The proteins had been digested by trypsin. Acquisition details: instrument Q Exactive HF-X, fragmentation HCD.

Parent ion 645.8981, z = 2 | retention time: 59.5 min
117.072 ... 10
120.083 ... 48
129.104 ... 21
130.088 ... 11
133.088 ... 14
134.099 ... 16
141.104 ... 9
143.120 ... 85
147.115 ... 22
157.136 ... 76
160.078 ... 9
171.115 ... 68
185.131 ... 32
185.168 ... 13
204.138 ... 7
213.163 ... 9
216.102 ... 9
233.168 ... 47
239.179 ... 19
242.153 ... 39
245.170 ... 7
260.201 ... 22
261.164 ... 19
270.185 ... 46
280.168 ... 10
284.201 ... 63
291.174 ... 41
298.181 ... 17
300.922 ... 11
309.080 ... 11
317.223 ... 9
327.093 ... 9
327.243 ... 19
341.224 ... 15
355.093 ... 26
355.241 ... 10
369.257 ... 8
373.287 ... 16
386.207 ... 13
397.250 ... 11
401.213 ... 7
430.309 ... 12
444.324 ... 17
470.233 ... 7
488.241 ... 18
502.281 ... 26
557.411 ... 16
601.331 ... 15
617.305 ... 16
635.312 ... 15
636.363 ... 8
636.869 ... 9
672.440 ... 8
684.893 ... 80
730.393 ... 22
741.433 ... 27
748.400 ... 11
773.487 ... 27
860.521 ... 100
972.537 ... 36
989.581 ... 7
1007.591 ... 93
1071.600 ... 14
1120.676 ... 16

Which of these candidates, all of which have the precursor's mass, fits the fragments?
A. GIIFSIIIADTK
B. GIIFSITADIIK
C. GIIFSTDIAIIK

The peptide is GIIFSTDIAIIK (C). How many b and y ions does each candidate match? 7 for A, 9 for B and 12 for C.

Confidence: high
Fragment assignments:
- 860.521: y_8
- 1007.591: y_9
- 143.120: a_2
- 157.136: IA-CO internal
- 171.115: b_2
- 284.201: b_3
- 120.083: imm. F
- 233.168: IF-CO internal
- 185.131: IA internal
- 773.487: y_7
- 147.115: y_1
- 260.201: y_2
- 129.104: y_1-H2O
- 261.164: IF internal
- 444.324: y_4
- 373.287: y_3
- 1120.676: y_10
- 557.411: y_5
- 130.088: y_1-NH3
- 672.440: y_6
- 989.581: y_9-H2O